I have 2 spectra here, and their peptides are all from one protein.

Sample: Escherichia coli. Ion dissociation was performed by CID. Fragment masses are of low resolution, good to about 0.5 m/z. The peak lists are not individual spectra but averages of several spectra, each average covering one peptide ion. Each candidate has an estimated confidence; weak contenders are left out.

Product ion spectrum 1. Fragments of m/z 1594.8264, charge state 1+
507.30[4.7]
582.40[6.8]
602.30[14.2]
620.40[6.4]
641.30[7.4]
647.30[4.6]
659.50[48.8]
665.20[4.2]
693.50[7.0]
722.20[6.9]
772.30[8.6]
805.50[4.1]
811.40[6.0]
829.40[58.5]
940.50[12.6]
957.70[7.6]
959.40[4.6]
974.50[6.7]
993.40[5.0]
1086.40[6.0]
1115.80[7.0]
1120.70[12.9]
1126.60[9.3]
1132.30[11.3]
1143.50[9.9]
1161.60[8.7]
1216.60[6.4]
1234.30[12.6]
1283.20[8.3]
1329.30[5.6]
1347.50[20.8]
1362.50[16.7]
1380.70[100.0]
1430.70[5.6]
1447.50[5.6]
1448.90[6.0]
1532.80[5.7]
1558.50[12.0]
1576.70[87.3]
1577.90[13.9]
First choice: LTPYYQGIGPAWTK (99%)
Peak annotations: y5 = 602.30, y6 = 659.50, y7 = 772.30, y8 = 829.40, y10 = 1120.70, y12 = 1380.70, b11 = 1161.60, b12 = 1347.50, y9-NH3 = 940.50, y12-H2O = 1362.50, b11-H2O = 1143.50, b13-H2O = 1430.70, parent-H2O = 1576.70

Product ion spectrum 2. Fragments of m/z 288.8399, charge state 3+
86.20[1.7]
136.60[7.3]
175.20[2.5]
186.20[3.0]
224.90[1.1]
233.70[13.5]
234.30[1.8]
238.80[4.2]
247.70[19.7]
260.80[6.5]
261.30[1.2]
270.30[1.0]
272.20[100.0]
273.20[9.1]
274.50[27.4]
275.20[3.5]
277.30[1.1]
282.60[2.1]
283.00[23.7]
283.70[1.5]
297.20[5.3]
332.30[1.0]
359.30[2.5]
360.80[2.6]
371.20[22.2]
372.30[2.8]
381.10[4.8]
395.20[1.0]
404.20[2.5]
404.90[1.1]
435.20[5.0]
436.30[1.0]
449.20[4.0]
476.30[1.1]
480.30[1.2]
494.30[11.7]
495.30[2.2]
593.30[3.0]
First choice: GSHIVVPR (99%)
Peak annotations: y1 = 175.20, y2 = 272.20, y2(2+) = 136.60, y3 = 371.20, y3(2+) = 186.20, y6(2+) = 360.80, y7(2+) = 404.20, b5 = 494.30, b5(2+) = 247.70, b6 = 593.30, b6(2+) = 297.20, b5-H2O(2+) = 238.80, parent-H2O(3+) = 283.00, y3+i = 372.30, b5+i = 495.30

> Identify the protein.
Aerobic glycerol-3-phosphate dehydrogenase (glpD, P13035).

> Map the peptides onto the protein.
GSHIVVPR (231-238), LTPYYQGIGPAWTK (369-382).

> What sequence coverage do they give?
4% coverage, from 22 of 501 residues.